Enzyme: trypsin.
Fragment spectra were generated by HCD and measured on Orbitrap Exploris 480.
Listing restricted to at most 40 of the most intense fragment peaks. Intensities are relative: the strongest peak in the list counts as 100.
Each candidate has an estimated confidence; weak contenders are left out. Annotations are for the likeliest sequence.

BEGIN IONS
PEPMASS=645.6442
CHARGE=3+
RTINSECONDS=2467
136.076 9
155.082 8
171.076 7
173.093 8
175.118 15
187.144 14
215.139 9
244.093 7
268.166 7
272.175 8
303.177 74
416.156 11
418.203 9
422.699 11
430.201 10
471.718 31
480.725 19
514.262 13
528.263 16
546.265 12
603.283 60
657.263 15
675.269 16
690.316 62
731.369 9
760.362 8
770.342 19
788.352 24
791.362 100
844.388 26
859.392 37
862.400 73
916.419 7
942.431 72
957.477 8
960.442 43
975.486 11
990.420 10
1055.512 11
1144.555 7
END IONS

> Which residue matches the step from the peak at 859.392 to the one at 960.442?
The difference is 101.050, which corresponds to threonine (T), residue mass 101.048.

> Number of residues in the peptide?
The peptide has 18 residues.

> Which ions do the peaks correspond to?
175.118 (y1+); 303.177 (y2+); 418.203 (y3+); 546.265 (y4+); 603.283 (y5+); 690.316 (y6+); 791.362 (y7+); 862.400 (y8+); 975.486 (y9+); 416.156 (b3+); 675.269 (b6+); 788.352 (b7+); 859.392 (b8+); 430.201 (b8++); 960.442 (b9+); 480.725 (b9++); 1144.555 (b11+); 844.388 (y8-H2O+); 422.699 (y8-H2O++); 957.477 (y9-H2O+); 657.263 (b6-H2O+); 770.342 (b7-H2O+); 942.431 (b9-H2O+); 471.718 (b9-H2O++); 1055.512 (b10-H2O+); 528.263 (b10-H2O++); 760.362 (a7+); 155.082 (int. AT-H2O); 173.093 (int. AT); 187.144 (int. TI-CO); 215.139 (int. TI); 244.093 (int. QD); 136.076 (Imm-Y)

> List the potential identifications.
DYHGTTIATLATSGQDQR
Match probability: 99%
Close rivals: none found

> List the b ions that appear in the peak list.
b3, b6, b7, b8, b9 and b11.

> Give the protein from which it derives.
Hypotaurine/taurine--pyruvate aminotransferase (hpa/tpa, A1B9Z3), residues 153 to 170.

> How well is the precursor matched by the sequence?
The computed m/z is 645.6449; the error is therefore -1.1 ppm.

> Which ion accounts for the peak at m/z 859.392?
m/z 859.392, ion b8+, the first 8 residues (DYHGTTIA), charge 1+.